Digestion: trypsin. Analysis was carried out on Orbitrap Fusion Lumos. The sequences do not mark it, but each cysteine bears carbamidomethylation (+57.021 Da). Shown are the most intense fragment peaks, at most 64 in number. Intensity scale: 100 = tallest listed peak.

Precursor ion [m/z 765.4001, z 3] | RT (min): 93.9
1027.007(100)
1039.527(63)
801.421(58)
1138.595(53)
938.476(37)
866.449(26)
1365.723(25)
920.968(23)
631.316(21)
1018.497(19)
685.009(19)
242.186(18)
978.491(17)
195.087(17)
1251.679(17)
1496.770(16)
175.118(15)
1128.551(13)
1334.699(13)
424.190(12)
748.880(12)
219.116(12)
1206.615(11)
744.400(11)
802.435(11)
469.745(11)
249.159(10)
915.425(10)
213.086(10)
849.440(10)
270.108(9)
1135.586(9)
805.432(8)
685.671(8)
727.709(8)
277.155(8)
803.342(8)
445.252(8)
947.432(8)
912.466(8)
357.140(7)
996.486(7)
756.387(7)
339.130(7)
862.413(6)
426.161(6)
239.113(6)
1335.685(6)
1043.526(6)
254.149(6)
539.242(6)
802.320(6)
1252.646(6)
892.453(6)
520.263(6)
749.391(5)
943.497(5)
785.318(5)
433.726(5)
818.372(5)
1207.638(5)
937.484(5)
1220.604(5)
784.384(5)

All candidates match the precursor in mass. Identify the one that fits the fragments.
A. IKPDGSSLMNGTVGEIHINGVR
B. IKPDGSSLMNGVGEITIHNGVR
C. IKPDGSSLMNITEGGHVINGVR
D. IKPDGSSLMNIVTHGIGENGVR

(D)

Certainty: 99%
Annotated peaks:
- 175.118: y1
- 445.252: y4
- 631.316: y6
- 744.400: y7
- 801.421: y8
- 938.476: y9
- 469.745: y9(2+)
- 1039.527: y10
- 520.263: y10(2+)
- 1138.595: y11
- 1251.679: y12
- 1365.723: y13
- 1496.770: y14
- 748.880: y14(2+)
- 805.432: y15(2+)
- 892.453: y17(2+)
- 920.968: y18(2+)
- 978.491: y19(2+)
- 1027.007: y20(2+)
- 685.009: y20(3+)
- 727.709: y21(3+)
- 242.186: b2
- 1043.526: b10
- 784.384: y8-17
- 1018.497: y20-17(2+)
- 195.087: internal HG
- 213.086: internal PD
- 239.113: internal TH
- 270.108: internal PDG
- 357.140: internal PDGS